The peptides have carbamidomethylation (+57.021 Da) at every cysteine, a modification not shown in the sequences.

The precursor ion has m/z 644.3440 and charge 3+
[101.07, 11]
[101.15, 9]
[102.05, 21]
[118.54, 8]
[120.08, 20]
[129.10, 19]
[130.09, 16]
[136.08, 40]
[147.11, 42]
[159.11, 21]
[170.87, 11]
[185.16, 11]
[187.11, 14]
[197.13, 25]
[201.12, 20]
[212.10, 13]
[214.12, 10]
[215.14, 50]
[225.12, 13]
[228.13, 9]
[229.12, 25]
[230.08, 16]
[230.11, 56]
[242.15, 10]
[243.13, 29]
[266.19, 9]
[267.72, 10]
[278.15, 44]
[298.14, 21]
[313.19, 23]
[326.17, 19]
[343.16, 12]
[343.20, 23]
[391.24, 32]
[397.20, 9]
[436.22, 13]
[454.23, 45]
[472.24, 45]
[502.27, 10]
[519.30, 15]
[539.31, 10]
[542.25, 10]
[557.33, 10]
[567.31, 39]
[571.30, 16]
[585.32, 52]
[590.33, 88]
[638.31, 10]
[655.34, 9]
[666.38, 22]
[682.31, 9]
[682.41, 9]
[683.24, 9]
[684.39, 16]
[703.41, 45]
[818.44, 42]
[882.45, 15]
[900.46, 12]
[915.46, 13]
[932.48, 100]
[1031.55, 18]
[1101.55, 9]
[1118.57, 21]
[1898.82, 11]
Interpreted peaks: y(1) at 147.11; y(2) at 278.15; y(3) at 391.24; y(4) at 519.30; y(5) at 590.33; y(6) at 703.41; y(7) at 818.44; y(8) at 932.48; y(9) at 1031.55; y(10) at 1118.57; b(2) at 243.13; b(4) at 472.24; b(5) at 585.32; b(6) at 684.39; b(8) at 900.46; y(1)-H2O at 129.10; y(1)-NH3 at 130.09; y(4)-NH3 at 502.27; y(8)-NH3 at 915.46; y(10)-NH3 at 1101.55; b(2)-H2O at 225.12; b(3)-H2O at 326.17; b(4)-H2O at 454.23; b(5)-H2O at 567.31; b(6)-H2O at 666.38; b(8)-H2O at 882.45; a(1) at 102.05; a(2) at 215.14; a(5) at 557.33; SV-CO internal at 159.11; SV internal at 187.11; VE-CO internal at 201.12; TQ-H2O internal at 212.10; VN internal at 214.12; VE internal at 229.12; ND internal at 230.08; TQ internal at 230.11; QI internal at 242.15; LAQ internal at 313.19; NDL internal at 343.16; ITQ internal at 343.20; imm(Q) at 101.07
Call: EITQIVESVNDLAQIMK (0.99)
PTMs: none
Molecular formula: C83H143N21O29S
Mass error: +1.1 ppm
Cleavages seen: 14 of 16
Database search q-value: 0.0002
Protein match: t-SNARE coiled-coil homology domain-containing protein (AXG93_3102s1270, A0A176W9Q5)
Taxon: Marchantia polymorpha

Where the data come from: Organism(s): Marchantia polymorpha. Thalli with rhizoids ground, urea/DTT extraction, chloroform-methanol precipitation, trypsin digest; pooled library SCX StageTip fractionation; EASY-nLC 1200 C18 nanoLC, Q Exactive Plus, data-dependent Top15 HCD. Sample details: run type: fraction series; material: thallus with rhizoids; pooled conditions: Tak-1, Tak-2, Mpfer-1, Mpmri-1; extract: strong cation exchange fractionation; fraction: SCX fraction 6. Proteolysis: trypsin. How were the spectra acquired? On Q Exactive Plus, using HCD.